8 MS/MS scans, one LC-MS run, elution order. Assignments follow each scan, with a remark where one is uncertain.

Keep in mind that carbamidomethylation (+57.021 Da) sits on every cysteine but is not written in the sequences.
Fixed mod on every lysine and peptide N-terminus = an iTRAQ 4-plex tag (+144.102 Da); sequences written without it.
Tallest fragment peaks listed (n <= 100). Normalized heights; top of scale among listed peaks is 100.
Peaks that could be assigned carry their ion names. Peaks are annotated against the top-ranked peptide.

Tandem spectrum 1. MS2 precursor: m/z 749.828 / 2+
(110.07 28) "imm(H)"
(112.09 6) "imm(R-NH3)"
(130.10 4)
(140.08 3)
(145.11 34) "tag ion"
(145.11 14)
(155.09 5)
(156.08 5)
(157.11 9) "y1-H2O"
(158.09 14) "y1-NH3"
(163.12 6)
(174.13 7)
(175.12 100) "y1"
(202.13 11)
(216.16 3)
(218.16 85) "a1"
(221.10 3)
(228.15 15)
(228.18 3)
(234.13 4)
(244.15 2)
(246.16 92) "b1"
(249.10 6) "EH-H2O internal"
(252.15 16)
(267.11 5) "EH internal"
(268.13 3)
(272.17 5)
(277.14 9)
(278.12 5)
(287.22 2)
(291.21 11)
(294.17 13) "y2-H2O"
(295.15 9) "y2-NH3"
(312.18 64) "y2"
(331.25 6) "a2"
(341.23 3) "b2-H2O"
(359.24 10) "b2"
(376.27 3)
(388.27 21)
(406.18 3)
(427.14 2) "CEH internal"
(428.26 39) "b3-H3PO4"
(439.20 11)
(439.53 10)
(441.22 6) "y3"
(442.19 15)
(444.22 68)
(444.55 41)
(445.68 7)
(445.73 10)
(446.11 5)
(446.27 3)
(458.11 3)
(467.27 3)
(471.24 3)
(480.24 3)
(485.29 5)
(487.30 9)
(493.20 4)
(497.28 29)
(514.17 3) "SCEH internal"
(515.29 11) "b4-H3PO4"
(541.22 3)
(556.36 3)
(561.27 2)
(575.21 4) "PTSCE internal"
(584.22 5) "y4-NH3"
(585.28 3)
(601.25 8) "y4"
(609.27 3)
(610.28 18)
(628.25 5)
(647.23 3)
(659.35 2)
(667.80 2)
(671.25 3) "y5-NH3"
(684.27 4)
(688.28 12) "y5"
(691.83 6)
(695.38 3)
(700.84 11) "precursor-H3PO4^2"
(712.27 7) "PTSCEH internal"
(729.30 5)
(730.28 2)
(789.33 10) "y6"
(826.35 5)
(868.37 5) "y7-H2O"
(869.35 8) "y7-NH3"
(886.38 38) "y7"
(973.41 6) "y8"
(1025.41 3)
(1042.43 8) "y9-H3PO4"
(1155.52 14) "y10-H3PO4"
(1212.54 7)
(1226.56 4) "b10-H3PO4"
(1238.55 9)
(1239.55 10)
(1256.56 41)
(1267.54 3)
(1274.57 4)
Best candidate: TIS[+79.9663]SPTSCEHR, probability 0.65 or TISS[+79.9663]PTSCEHR, probability 0.35
Protein's organism: Homo sapiens
Precursor neutral mass: 1497.641 Da

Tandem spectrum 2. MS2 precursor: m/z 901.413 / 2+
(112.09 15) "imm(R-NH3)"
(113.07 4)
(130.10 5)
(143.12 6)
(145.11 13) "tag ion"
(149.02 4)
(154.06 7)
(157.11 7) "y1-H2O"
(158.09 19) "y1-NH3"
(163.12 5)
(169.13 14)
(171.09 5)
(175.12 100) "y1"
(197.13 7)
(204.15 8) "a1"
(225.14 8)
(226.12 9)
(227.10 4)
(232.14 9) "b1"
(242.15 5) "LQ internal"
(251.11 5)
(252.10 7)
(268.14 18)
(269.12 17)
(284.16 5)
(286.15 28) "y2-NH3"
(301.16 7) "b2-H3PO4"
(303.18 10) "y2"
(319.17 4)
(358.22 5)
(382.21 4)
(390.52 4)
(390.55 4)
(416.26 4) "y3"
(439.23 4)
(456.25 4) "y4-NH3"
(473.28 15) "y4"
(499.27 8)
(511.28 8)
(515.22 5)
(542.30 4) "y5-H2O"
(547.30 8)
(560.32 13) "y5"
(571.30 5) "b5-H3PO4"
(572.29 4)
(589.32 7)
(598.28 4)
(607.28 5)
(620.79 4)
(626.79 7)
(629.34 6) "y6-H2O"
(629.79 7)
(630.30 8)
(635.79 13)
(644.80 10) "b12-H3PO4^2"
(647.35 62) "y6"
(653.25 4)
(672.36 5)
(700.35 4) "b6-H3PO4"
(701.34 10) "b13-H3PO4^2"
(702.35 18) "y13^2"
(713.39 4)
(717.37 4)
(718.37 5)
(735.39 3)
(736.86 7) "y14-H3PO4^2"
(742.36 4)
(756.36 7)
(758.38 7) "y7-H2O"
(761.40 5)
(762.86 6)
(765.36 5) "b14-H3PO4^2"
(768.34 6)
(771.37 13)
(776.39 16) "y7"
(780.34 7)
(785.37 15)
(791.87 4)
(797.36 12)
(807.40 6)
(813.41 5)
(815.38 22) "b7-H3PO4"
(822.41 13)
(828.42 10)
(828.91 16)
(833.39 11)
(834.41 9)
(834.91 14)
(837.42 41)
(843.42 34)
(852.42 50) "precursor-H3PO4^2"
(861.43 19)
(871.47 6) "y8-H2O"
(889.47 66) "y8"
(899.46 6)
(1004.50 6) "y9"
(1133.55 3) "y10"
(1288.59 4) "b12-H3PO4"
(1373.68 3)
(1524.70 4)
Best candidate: SS[+79.9663]GGREDLESSGLQR, probability 0.90 or SSGGREDLES[+79.9663]SGLQR, probability 0.05
Modified residues: phosphorylation on S2
Formula: C65[13C]3H117N23[15N]O31P
Bonds covered: 12 of 14
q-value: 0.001
Protein's organism: Homo sapiens
Precursor neutral mass: 1800.811 Da

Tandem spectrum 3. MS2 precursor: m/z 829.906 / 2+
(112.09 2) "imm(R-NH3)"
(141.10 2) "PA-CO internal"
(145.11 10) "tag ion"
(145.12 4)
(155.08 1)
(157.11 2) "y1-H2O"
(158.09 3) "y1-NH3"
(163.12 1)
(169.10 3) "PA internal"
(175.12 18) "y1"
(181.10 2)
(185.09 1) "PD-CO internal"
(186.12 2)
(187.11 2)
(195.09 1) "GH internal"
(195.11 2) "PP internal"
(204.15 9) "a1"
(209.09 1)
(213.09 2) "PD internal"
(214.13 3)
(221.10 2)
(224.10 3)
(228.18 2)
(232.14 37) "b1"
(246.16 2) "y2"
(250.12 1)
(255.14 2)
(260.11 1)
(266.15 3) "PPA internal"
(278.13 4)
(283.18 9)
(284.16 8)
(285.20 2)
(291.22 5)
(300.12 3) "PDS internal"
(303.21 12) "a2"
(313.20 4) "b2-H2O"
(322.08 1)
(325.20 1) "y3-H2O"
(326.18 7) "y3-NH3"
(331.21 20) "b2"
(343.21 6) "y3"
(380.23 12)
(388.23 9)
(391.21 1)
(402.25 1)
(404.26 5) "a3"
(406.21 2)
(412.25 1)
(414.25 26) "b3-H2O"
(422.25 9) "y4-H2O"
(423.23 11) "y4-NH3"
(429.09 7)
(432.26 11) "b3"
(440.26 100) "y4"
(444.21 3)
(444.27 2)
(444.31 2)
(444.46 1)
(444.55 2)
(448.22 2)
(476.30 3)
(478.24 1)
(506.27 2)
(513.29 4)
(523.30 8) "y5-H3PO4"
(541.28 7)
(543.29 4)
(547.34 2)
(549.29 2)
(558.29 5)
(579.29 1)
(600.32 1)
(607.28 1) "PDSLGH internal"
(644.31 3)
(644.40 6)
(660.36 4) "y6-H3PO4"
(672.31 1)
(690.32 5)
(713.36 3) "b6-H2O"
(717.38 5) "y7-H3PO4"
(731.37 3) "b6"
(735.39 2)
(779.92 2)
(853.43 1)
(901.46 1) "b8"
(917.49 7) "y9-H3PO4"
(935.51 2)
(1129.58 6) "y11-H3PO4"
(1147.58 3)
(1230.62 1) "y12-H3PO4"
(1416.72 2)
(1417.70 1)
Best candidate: SVTPDSLGHT[+79.9663]PPAR, probability 0.99
Modified residues: phosphorylation on T10
Formula: C65[13C]3H112N20[15N]O25P
Bonds covered: 9 of 13
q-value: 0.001
Protein's organism: Homo sapiens
Precursor neutral mass: 1657.797 Da

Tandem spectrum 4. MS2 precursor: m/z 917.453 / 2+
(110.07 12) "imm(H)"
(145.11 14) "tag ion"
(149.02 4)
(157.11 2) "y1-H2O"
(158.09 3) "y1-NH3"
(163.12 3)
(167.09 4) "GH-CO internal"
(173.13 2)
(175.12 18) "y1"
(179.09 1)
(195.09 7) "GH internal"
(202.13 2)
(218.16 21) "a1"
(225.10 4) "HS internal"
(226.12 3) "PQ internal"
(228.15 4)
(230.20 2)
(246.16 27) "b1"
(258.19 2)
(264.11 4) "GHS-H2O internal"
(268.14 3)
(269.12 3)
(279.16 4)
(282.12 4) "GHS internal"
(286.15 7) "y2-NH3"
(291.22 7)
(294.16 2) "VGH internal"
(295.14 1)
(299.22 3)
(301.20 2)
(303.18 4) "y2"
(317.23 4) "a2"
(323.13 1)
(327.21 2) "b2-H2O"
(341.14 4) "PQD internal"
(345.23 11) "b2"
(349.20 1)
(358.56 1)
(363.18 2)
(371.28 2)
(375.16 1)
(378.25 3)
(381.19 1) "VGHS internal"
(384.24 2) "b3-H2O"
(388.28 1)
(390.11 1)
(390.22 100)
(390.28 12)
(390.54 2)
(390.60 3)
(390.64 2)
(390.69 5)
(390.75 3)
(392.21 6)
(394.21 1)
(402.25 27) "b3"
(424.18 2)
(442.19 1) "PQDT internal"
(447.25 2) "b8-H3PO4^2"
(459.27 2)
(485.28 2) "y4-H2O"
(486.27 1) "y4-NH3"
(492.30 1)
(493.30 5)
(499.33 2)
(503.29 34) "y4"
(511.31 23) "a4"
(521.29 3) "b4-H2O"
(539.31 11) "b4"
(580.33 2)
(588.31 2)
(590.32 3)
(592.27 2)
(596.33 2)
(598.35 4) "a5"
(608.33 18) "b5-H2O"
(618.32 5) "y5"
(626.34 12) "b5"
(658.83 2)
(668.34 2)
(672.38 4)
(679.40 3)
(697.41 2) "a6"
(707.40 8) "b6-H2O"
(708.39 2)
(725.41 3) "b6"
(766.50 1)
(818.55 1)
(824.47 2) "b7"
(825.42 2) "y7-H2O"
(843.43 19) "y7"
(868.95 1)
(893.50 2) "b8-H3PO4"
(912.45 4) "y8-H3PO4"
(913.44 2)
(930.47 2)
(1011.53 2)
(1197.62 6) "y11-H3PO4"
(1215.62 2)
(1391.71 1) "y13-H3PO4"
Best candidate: TVGHSVVS[+79.9663]PQDTVQR, probability 0.99
Modified residues: phosphorylation on S8
Formula: C71[13C]3H125N23[15N]O28P
Bonds covered: 12 of 14
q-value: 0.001
Protein's organism: Homo sapiens
Precursor neutral mass: 1832.891 Da

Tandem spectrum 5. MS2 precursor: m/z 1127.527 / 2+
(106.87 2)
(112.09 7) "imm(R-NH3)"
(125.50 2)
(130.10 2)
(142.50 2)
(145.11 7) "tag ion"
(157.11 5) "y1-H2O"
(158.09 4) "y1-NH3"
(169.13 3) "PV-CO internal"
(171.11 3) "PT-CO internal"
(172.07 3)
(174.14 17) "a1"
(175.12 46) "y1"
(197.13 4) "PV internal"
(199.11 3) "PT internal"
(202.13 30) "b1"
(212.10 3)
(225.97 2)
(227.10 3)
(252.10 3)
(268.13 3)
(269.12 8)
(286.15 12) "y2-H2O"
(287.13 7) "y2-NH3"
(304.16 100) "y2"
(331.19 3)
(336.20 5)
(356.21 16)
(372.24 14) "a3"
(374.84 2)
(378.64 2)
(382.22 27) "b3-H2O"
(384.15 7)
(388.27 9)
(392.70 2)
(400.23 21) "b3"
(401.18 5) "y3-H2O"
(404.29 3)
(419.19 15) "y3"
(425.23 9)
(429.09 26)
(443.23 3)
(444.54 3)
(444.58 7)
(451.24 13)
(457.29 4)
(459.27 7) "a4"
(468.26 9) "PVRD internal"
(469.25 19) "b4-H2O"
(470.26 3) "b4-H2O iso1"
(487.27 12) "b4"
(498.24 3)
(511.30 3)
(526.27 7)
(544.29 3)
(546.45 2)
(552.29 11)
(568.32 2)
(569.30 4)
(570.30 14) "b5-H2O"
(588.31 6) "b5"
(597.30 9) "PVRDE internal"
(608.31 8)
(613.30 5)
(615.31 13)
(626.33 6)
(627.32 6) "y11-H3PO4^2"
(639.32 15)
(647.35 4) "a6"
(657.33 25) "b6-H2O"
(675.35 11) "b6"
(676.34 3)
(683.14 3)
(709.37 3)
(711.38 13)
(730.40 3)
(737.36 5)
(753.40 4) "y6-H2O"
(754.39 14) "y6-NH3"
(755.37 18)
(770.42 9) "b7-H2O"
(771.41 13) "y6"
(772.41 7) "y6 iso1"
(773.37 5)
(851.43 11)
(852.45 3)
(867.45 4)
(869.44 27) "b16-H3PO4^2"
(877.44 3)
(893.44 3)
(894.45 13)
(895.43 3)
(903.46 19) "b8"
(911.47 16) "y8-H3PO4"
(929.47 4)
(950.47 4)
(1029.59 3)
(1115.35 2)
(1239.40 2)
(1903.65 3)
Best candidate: GPTSTSIDNIDGT[+79.9663]PVRDER, probability 0.99
Modified residues: phosphorylation on T13
Formula: C86[13C]3H149N27[15N]O38P
Bonds covered: 10 of 18
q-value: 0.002
Protein's organism: Homo sapiens
Precursor neutral mass: 2253.039 Da

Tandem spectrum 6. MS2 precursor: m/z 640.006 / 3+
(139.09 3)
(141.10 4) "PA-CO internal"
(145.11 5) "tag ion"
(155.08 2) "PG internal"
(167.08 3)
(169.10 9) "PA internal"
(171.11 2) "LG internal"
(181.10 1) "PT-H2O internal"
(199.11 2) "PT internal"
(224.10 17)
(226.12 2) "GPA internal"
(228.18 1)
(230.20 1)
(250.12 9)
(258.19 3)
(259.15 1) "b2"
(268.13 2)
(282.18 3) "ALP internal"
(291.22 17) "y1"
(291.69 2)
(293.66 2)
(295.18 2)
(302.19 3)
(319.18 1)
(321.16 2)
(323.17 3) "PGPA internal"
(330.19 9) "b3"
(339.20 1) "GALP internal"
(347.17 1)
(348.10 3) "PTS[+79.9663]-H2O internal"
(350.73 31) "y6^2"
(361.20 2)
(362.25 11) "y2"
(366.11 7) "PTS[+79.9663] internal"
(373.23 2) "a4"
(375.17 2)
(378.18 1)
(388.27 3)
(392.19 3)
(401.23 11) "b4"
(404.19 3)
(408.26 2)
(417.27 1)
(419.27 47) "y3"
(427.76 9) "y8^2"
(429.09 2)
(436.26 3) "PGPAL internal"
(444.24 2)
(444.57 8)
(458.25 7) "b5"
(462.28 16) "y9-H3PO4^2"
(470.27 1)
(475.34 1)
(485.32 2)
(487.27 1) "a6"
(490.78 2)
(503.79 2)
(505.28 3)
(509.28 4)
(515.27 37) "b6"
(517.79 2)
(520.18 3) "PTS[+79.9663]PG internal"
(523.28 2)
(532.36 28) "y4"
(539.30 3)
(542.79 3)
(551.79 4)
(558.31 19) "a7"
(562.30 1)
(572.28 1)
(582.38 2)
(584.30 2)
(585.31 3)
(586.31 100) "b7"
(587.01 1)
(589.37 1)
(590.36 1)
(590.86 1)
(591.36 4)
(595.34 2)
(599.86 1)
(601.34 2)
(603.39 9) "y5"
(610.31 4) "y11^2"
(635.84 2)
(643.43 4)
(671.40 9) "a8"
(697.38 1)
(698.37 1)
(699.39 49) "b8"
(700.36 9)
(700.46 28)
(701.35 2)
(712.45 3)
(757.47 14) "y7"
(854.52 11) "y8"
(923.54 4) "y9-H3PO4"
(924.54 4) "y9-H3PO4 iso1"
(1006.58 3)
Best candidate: GGAAGGALPTS[+79.9663]PGPALGAK, probability 0.90 or GGAAGGALPT[+79.9663]SPGPALGAK, probability 0.10
Modified residues: phosphorylation on S11
Formula: C75[13C]6H137N22[15N]2O27P
Bonds covered: 15 of 18
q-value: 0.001
Protein's organism: Homo sapiens
Precursor neutral mass: 1916.996 Da

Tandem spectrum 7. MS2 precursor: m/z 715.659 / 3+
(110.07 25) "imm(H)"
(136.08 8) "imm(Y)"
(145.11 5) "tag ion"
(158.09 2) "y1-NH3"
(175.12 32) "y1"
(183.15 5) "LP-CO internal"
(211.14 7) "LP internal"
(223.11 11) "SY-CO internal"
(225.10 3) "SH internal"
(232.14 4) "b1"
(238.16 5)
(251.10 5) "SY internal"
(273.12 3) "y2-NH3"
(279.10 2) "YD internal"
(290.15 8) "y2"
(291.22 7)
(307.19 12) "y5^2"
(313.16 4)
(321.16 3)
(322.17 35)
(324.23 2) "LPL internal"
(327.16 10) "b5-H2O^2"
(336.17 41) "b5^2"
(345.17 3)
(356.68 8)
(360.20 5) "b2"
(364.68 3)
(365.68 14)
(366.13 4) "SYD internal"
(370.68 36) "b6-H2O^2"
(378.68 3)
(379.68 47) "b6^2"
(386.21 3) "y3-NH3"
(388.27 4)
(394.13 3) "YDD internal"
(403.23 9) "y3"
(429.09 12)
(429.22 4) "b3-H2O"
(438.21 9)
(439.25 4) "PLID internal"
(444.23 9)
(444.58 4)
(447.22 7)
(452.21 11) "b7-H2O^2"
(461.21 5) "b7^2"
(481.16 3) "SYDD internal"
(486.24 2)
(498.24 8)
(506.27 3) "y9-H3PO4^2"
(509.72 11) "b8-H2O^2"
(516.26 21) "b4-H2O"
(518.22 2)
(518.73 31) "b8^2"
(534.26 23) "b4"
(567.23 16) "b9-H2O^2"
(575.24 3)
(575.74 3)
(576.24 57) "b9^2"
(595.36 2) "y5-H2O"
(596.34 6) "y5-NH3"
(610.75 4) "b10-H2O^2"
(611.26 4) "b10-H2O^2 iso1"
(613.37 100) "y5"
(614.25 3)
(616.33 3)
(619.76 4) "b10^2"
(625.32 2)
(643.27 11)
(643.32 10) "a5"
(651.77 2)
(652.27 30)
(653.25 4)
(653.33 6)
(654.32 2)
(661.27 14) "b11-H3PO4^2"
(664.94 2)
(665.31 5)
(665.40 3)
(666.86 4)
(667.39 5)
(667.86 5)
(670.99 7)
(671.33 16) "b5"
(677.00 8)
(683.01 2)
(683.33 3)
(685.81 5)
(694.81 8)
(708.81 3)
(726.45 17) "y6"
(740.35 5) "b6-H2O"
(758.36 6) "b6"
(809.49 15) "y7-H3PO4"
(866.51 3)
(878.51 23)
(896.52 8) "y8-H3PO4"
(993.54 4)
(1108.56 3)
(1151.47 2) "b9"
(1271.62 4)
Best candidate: SQSSHSYDDST[+79.9663]LPLIDR, probability 0.90 or SQSSHSYDDS[+79.9663]TLPLIDR, probability 0.10
Modified residues: phosphorylation on T11
Formula: C84[13C]3H138N24[15N]O36P
Bonds covered: 14 of 16
Protein's organism: Homo sapiens
Precursor neutral mass: 2143.955 Da

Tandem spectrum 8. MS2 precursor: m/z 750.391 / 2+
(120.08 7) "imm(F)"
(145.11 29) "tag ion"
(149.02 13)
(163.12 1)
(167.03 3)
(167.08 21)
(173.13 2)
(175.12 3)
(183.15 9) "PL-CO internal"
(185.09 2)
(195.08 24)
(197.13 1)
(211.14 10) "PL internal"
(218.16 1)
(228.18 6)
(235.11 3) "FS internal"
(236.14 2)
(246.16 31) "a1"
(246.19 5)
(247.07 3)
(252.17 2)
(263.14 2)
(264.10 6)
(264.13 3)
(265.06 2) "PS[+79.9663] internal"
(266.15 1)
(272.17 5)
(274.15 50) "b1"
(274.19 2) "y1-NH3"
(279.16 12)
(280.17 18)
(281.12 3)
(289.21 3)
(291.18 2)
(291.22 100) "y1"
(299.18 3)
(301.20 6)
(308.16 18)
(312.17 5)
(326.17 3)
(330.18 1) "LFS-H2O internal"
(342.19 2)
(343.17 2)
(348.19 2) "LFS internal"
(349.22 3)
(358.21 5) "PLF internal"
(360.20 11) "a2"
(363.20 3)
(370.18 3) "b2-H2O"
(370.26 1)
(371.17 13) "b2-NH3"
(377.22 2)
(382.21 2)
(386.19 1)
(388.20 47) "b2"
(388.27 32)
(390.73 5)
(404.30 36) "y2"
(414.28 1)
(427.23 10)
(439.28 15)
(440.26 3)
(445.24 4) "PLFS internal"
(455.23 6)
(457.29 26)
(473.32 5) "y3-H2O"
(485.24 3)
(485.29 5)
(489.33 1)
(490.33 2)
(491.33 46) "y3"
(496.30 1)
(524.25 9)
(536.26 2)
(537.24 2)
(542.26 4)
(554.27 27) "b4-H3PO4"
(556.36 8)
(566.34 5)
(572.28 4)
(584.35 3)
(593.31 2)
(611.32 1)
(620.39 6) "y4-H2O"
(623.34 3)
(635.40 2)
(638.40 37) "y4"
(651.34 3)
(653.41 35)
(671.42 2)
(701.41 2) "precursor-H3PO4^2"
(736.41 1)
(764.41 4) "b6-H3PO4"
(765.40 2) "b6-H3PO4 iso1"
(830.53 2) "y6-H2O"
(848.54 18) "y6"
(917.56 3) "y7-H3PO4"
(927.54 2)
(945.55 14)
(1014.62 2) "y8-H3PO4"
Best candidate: ENPS[+79.9663]PLFSIK, probability 0.99
Modified residues: phosphorylation on S4
Formula: C60[13C]6H107N14[15N]2O21P
Bonds covered: 7 of 9
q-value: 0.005
Protein's organism: Homo sapiens
Precursor neutral mass: 1498.767 Da

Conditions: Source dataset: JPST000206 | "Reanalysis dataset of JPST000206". The sample is from Homo sapiens. Quantitative phosphoproteomics comparing a metastatic clone of the colorectal cancer cell line HCT116 with its non-metastatic parent clone. Recorded for this sample: strain: HCT116; material: cells; extract: IMAC phosphopeptide enrichment; itraq mix: metastatic clone (116, 117) and non-metastatic parent clone (114, 115). Digestion: trypsin. These spectra were measured on LTQ Orbitrap Velos.